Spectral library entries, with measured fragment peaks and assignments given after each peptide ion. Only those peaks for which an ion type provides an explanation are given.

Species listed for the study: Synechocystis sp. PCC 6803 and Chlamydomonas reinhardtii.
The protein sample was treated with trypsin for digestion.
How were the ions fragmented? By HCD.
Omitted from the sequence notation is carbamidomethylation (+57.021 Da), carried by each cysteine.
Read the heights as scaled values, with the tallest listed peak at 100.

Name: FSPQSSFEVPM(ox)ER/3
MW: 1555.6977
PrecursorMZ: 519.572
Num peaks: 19
120.08 61 immonium F
175.12 12 y1
207.11 13 a2
226.12 21 internal PQ
235.11 9 b2
274.63 37 y4++
313.15 11 internal SPQ
387.20 7 y3-CH4SO
400.18 6 internal SPQS
451.20 6 y3
484.25 81 y4-CH4SO
529.24 5 b5-H2O
547.25 6 b5
548.25 100 y4
583.32 7 y5-CH4SO
634.28 8 b6
647.32 14 y5
676.29 11 internal PQSSFE
776.36 8 y6
Assignment confidence: 99%

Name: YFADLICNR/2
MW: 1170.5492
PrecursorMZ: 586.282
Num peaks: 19
120.08 43 immonium F
136.08 88 immonium Y
175.12 5 y1
191.12 5 internal FA-CO
219.11 3 internal FA
229.12 2 internal DL
272.13 3 y2-NH3
283.14 75 a2
311.14 21 b2
334.14 4 internal FAD
382.18 3 b3
432.17 7 y3-NH3
449.19 22 y3
497.20 4 b4
562.28 27 y4
675.36 39 y5
790.39 40 y6
861.42 100 y7
1008.49 21 y8
Assignment confidence: 99%

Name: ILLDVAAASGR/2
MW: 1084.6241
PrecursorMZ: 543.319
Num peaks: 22
131.08 2 internal AS-CO
159.08 7 internal AS
175.12 7 y1
199.18 74 a2
201.12 3 internal LD-CO
227.18 50 b2
229.12 9 internal LD
302.15 3 y3-NH3
319.17 3 y3
328.19 9 internal LDV
342.20 7 internal LLD
357.18 3 internal DVAA
390.21 11 y4
399.22 3 internal LDVA
441.27 4 internal LLDV
455.28 6 b4
461.25 27 y5
532.28 51 y6
631.35 40 y7
746.38 77 y8
859.46 100 y9
972.55 15 y10
Assignment confidence: 99%

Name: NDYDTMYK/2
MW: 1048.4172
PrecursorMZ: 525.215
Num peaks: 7
136.08 100 immonium Y
147.11 66 y1
310.17 83 y2
511.19 44 internal YDTM
542.26 57 y4
657.29 80 y5
820.35 77 y6
Assignment confidence: 99%

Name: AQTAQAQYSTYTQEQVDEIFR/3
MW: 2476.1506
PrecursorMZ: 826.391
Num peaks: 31
136.08 90 immonium Y
175.12 21 y1
183.08 22 b2-NH3
200.10 70 b2
230.11 29 internal QT
301.15 37 b3
322.19 25 y2
328.16 12 internal QAQ
354.18 18 b4-H2O
359.15 18 internal TQE
372.19 16 b4
435.27 16 y3
482.24 11 b5-H2O
500.24 19 b5
564.31 37 y4
571.29 11 b6
573.28 14 y9-H2O++
679.34 75 y5
681.33 11 b7-H2O
699.34 30 b7
778.40 56 y6
862.40 10 b8
889.44 18 y7-NH3
906.46 87 y7
1017.50 14 y8-H2O
1035.51 100 y8
1146.54 13 y9-NH3
1163.56 42 y9
1264.61 39 y10
1427.67 28 y11
1615.76 14 y13
Assignment confidence: 99%

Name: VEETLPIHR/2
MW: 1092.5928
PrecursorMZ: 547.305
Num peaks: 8
175.12 20 y1
201.12 47 a2
229.12 27 b2
522.31 100 y4
635.39 16 y5
736.45 33 y6
865.49 57 y7
994.52 14 y8
Assignment confidence: 99%